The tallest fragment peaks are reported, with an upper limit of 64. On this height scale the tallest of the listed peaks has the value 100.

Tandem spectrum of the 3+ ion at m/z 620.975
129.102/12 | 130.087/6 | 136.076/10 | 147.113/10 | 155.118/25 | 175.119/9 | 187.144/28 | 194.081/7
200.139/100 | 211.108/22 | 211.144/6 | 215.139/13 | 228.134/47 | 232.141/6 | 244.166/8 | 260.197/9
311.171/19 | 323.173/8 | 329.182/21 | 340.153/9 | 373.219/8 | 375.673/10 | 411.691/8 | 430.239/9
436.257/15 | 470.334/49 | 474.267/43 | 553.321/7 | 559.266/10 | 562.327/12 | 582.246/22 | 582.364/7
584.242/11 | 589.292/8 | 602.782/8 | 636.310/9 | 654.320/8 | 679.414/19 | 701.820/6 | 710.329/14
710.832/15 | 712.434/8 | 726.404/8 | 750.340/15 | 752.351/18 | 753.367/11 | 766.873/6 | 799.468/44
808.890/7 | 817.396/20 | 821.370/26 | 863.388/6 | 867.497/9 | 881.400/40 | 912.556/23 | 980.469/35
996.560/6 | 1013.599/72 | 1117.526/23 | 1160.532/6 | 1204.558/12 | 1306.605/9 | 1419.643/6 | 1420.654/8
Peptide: (cam)-GITINTSHVEYDTPTR (65%)
Ions assigned: 136.08 -> immonium Y | 175.12 -> y(1) | 187.14 -> internal-IT-CO | 200.14 -> a(2) | 215.14 -> internal-IT | 228.13 -> b(2) | 311.17 -> b(3)-H2O | 329.18 -> b(3) | 373.22 -> y(3) | 474.27 -> y(4) | 559.27 -> y(9)²⁺ | 589.29 -> y(5) | 602.78 -> y(10)²⁺ | 701.82 -> y(12)-NH3²⁺ | 710.33 -> y(12)²⁺ | 710.83 -> y(12)²⁺ 13C | 752.35 -> y(6) | 766.87 -> y(13)²⁺ | 817.40 -> y(14)²⁺ | 863.39 -> y(7)-H2O | 881.40 -> y(7) | 980.47 -> y(8) | 1117.53 -> y(9) | 1204.56 -> y(10) | 1419.64 -> y(12) | 1420.65 -> y(12) 13C

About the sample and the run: Protease for the digest: trypsin. The peptide ions were fragmented by HCD; the mass spectrometer was Q Exactive HF.